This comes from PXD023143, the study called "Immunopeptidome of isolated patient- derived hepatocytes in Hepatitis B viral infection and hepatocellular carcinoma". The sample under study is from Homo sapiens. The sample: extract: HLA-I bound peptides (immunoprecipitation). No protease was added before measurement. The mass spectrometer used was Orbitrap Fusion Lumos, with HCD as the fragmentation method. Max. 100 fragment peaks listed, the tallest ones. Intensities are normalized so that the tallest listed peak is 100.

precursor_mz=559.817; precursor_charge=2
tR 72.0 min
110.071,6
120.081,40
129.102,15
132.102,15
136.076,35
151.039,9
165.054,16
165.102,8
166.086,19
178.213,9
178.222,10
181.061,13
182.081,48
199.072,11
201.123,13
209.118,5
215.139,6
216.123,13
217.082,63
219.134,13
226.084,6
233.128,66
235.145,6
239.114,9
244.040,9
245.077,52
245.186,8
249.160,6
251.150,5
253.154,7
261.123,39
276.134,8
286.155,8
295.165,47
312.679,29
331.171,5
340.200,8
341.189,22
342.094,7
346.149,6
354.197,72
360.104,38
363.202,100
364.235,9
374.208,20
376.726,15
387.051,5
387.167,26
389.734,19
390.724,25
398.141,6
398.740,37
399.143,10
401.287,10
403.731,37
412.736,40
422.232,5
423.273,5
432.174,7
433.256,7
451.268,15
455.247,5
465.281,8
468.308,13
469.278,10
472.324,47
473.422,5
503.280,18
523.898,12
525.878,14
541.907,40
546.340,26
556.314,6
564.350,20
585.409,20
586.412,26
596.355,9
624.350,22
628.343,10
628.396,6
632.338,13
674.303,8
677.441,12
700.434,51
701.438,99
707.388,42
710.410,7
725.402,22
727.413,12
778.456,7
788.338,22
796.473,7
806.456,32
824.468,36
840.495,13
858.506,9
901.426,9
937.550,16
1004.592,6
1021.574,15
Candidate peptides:
1) PYIIHTVLY [secure]
Explained intensity: 42% | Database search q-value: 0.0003 | Residues whose order the peaks leave open: none
Fragment ions: 363.202 = b6 2+, 354.197 = b6-H2O 2+, 233.128 = a2, 182.081 = y1, 295.165 = y2, 707.388 = b6-H2O, 412.736 = b7 2+, 261.123 = b2, 403.731 = b7-H2O 2+, 824.468 = b7, 136.076 = immonium Y, 806.456 = b7-H2O, 312.679 = b5 2+, 624.350 = b5, 725.402 = b6, 374.208 = b3, 937.550 = b8, 451.268 = internal-IHTV, 1021.574 = y8, 840.495 = y7-H2O, 632.338 = y5, 727.413 = y6-H2O, 469.278 = b8 2+, 364.235 = internal-IIH, 858.506 = y7, 596.355 = a5, 465.281 = internal-IIHT, 796.473 = a7, 110.071 = immonium H